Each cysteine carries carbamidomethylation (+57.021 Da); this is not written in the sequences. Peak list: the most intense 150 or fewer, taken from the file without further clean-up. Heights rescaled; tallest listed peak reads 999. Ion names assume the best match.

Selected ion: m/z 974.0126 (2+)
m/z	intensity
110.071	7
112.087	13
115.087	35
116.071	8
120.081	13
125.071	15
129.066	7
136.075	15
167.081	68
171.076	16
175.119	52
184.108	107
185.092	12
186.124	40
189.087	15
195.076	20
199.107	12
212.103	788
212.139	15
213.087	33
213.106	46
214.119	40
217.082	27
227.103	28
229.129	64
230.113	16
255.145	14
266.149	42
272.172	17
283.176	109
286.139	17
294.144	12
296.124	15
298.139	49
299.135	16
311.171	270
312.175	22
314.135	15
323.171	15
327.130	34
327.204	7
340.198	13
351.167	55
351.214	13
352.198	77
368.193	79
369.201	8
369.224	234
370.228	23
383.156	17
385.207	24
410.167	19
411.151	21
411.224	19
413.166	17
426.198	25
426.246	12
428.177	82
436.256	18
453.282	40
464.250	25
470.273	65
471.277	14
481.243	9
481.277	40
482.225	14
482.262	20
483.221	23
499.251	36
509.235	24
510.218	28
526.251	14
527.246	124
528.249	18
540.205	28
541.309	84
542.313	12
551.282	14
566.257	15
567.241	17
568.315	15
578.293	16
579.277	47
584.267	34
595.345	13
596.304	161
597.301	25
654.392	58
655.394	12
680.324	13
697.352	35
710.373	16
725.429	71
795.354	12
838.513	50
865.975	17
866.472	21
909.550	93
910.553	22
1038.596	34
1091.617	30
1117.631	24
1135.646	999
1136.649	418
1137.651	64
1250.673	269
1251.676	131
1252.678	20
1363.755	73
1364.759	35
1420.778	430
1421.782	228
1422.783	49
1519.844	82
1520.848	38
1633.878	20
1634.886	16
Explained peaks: imm(R-NH3) (112.087) | y1 (175.119) | int PN-CO (184.108) | int DP-CO (185.092) | int NV-CO (186.124) | a2 (189.087) | int TP (199.107) | int PN (212.103) | int DP (213.087) | int PN isotope (213.106) | int NV (214.119) | b2 (217.082) | int PE (227.103) | y2-NH3 (255.145) | y2 (272.172) | a3 (286.139) | b3-H2O (296.124) | int PEA (298.139) | int PNV (311.171) | int PNV isotope (312.175) | b3 (314.135) | int DPN (327.130) | y3-H2O (351.214) | y3-NH3 (352.198) | int PNVG (368.193) | y3 (369.224) | y3 isotope (370.228) | int VGLD (385.207) | b4-H2O (410.167) | b4-NH3 (411.151) | int PEAL (411.224) | int DPEA (413.166) | int DPNV (426.198) | b4 (428.177) | y4 (470.273) | y4 isotope (471.277) | int PNVGL (481.277) | int PEALA (482.262) | a5 (499.251) | b5-H2O (509.235) | b5-NH3 (510.218) | b5 (527.246) | b5 isotope (528.249) | y5 (541.309) | y5 isotope (542.313) | b6-H2O (566.257) | b6-NH3 (567.241) | b6 (584.267) | int PEALAL (595.345) | int PNVGLD (596.304) | y6 (654.392) | y6 isotope (655.394) | b7-NH3 (680.324) | b7 (697.352) | y7 (725.429) | b8-NH3 (795.354) | y8 (838.513) | y17 2+ (865.975) | y17 2+ isotope (866.472) | y9 (909.550) | y9 isotope (910.553) | y10 (1038.596) | y11-H2O (1117.631) | y11 (1135.646) | y11 isotope (1136.649) | y11 2nd isotope (1137.651) | y12 (1250.673) | y12 isotope (1251.676) | y12 2nd isotope (1252.678) | y13 (1363.755) | y13 isotope (1364.759) | y14 (1420.778) | y14 isotope (1421.782) | y14 2nd isotope (1422.783) | y15 (1519.844) | y15 isotope (1520.848) | y16 (1633.878) | y16 isotope (1634.886)
Proposed peptide: TDPNVGLDPEALALATPPR (99%)
PTMs: none
Molecular formula: C85H139N23O29
Calculated monoisotopic mass: 1946.0109 Da
Bonds covered: 17 of 18
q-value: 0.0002
Protein: Photosystem II extrinsic protein V (psbV, Q31LM9)
Position in protein: 78-96
Protein's organism: Synechococcus elongatus
Measured neutral mass: 1946.011 Da
Order not shown by the fragments: T1-D2

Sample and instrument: In terms of species, the sample is from Synechococcus elongatus PCC 7942 = FACHB-805. Sample details: strain: PCC 7942; material: isolated thylakoid membranes; genotype: wild type; medium: BG11; treatment: growth light (40 µmol photons m-2 s-1); time: 14 days. For digestion, trypsin was used. The measurements were made on Q Exactive.